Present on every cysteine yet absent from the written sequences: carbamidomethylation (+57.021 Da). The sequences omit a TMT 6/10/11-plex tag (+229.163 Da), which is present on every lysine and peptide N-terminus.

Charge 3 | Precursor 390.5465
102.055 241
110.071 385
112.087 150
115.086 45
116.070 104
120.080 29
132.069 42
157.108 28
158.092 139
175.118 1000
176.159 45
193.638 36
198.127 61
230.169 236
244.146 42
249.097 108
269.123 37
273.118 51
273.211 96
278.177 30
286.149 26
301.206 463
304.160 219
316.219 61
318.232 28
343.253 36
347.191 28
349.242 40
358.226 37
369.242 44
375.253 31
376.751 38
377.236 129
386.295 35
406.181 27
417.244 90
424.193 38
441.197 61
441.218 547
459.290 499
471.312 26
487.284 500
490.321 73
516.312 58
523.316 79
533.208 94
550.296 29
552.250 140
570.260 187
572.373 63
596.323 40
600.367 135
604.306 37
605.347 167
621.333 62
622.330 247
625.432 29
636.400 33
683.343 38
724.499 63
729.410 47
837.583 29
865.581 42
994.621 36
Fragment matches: imm E at 102.055 | imm H at 110.071 | imm R-NH3 at 112.087 | y1-H2O at 157.108 | y1-NH3 at 158.092 | y1 at 175.118 | intact tag at 230.169 | a1 at 273.211 | y2-H2O at 286.149 | b1 at 301.206 | y2 at 304.160 | y3-NH3 at 424.193 | y3 at 441.218 | a2 at 459.290 | b2 at 487.284 | y4-H2O at 552.250 | y4 at 570.260 | a3 at 572.373 | b3 at 600.367 | y5 at 683.343 | b4 at 729.410
Assignment: AWLEHER
How sure: 99%
Mods: only the fixed ones
Formula: C50[13C]4H81N14[15N]O14
Calculated mass: 1168.6192 Da
Mass error: -1.3 ppm
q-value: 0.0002
Order not shown by the fragments: none

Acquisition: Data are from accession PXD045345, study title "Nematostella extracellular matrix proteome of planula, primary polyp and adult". The sample was obtained from Nematostella vectensis. Sample details: material: decellularized mesoglea (extracellular matrix). Enzymatic digestion was performed using trypsin. MS used: Q Exactive.